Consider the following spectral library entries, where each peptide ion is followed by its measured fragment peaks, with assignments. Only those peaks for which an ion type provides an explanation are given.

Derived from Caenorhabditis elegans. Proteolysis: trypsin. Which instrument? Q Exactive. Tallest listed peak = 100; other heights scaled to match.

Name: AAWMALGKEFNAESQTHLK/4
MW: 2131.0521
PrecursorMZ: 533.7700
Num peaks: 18
147.11 22 y1
159.09 100 imm W
329.16 11 b3
389.17 5 int AWM
413.22 6 y7-NH3(2+)
471.24 6 b9-NH3(2+)
498.30 24 y4
558.30 11 y15(3+)
713.39 61 y6
744.88 36 y13(2+)
801.41 21 y14(2+)
801.91 30 y14(2+) M+1
836.93 43 y15(2+)
842.44 19 y7
893.95 7 y16-NH3(2+)
902.47 11 y16(2+)
913.47 12 y8
1174.58 9 y10
Probability correct: 99%

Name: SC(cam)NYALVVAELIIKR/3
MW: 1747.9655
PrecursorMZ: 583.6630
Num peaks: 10
175.12 21 y1
248.07 56 b2
340.26 21 int LII
349.15 36 int NYA
416.30 20 y3
529.38 25 y4
771.51 43 y6
842.54 100 y7
941.61 71 y8
1040.67 25 y9
Probability correct: 99%

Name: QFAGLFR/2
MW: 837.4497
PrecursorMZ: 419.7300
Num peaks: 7
86.10 100 imm L/I
120.08 38 imm F
322.19 9 y2
410.73 13 prec-H2O(2+)
435.27 2 y3
492.29 9 y4
563.33 12 y5
Probability correct: 99%

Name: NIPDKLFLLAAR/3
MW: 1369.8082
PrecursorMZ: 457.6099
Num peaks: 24
120.08 10 imm F
175.12 13 y1
200.14 100 a2
213.09 9 int PD
228.13 11 b2
244.13 6 int DK
261.16 2 int LF
300.17 2 y3-NH3
317.19 14 y3
341.18 15 int PDK
374.24 1 int LFL
430.28 18 y4
454.27 14 int IPDK
466.31 12 y8(2+)
523.82 2 y9(2+)
524.32 2 y9(2+) M+1
543.36 18 y5
572.35 21 y10(2+)
601.34 5 int PDKLF
690.43 42 y6
714.42 3 int PDKLFL
803.51 26 y7
931.61 7 y8
1046.63 5 y9
Probability correct: 99%